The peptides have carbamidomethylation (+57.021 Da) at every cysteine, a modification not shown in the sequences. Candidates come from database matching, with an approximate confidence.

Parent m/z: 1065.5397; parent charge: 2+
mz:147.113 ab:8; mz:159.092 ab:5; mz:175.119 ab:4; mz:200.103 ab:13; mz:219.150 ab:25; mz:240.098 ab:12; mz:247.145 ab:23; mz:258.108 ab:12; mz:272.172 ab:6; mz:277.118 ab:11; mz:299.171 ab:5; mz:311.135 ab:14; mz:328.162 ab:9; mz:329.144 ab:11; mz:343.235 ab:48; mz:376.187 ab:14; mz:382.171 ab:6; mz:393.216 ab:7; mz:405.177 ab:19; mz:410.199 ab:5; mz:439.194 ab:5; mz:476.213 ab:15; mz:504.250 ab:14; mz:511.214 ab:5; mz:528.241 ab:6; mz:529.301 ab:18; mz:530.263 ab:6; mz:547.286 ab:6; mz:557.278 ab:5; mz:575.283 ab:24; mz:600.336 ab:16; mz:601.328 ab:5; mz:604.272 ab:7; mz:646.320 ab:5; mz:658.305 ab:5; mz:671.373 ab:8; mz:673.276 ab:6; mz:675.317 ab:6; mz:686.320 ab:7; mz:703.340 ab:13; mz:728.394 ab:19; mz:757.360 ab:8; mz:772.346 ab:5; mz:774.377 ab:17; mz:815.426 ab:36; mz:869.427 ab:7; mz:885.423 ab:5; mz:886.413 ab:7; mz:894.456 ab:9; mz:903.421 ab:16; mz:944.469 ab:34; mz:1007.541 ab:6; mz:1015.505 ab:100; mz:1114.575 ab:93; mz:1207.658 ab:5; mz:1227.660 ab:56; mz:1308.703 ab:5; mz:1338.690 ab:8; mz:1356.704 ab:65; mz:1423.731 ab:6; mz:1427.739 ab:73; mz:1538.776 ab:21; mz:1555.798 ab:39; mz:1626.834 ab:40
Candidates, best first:
  VFEQAQAEIVAESGAAGEPVK (confidence 0.99)
Modified residues: none
Elemental formula: C93H148N24O33
Monoisotopic mass: 2129.0641 Da
Mass error: +0.4 ppm
Matched intensity: 86%
Bonds covered: 17 of 20
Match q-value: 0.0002
From protein: GMP synthase [glutamine-hydrolyzing] (guaA, A0ABY3Z181)
Position in protein: 314-334
Taxon: Streptomyces rimosus
Measured neutral mass: 2129.065 Da
Identified fragments:
mz:147.113 ab:8 ann:y1; mz:159.092 ab:5 ann:?; mz:175.119 ab:4 ann:?; mz:200.103 ab:13 ann:internal-QA; mz:219.150 ab:25 ann:a2; mz:240.098 ab:12 ann:internal-EQ-H2O; mz:247.145 ab:23 ann:b2; mz:258.108 ab:12 ann:internal-EQ; mz:272.172 ab:6 ann:?; mz:277.118 ab:11 ann:internal-FE; mz:299.171 ab:5 ann:?; mz:311.135 ab:14 ann:internal-EQA-H2O; mz:328.162 ab:9 ann:internal-QAQ; mz:329.144 ab:11 ann:internal-EQA; mz:343.235 ab:48 ann:y3; mz:376.187 ab:14 ann:b3; mz:382.171 ab:6 ann:?; mz:393.216 ab:7 ann:?; mz:405.177 ab:19 ann:internal-FEQ; mz:410.199 ab:5 ann:?; mz:439.194 ab:5 ann:?; mz:476.213 ab:15 ann:internal-FEQA; mz:504.250 ab:14 ann:b4; mz:511.214 ab:5 ann:?; mz:528.241 ab:6 ann:?; mz:529.301 ab:18 ann:y5; mz:530.263 ab:6 ann:?; mz:547.286 ab:6 ann:a5; mz:557.278 ab:5 ann:b5-H2O; mz:575.283 ab:24 ann:b5; mz:600.336 ab:16 ann:y6; mz:601.328 ab:5 ann:?; mz:604.272 ab:7 ann:?; mz:646.320 ab:5 ann:?; mz:658.305 ab:5 ann:?; mz:671.373 ab:8 ann:y7; mz:673.276 ab:6 ann:?; mz:675.317 ab:6 ann:?; mz:686.320 ab:7 ann:b6-NH3; mz:703.340 ab:13 ann:b6; mz:728.394 ab:19 ann:y8; mz:757.360 ab:8 ann:?; mz:772.346 ab:5 ann:?; mz:774.377 ab:17 ann:b7; mz:815.426 ab:36 ann:y9; mz:869.427 ab:7 ann:?; mz:885.423 ab:5 ann:?; mz:886.413 ab:7 ann:?; mz:894.456 ab:9 ann:?; mz:903.421 ab:16 ann:b8; mz:944.469 ab:34 ann:y10; mz:1007.541 ab:6 ann:?; mz:1015.505 ab:100 ann:y11; mz:1114.575 ab:93 ann:y12; mz:1207.658 ab:5 ann:?; mz:1227.660 ab:56 ann:y13; mz:1308.703 ab:5 ann:?; mz:1338.690 ab:8 ann:y14-H2O; mz:1356.704 ab:65 ann:y14; mz:1423.731 ab:6 ann:?; mz:1427.739 ab:73 ann:y15; mz:1538.776 ab:21 ann:y16-NH3; mz:1555.798 ab:39 ann:y16; mz:1626.834 ab:40 ann:y17

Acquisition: The sample comes from Streptomyces rimosus subsp. rimosus. Conditions of this sample: material: cells. Proteins were cut into peptides with trypsin. Measurements were performed with Q Exactive HF as the instrument. The peak lists were processed by MaxQuant, which moves fragments of known charge to their 1+ m/z.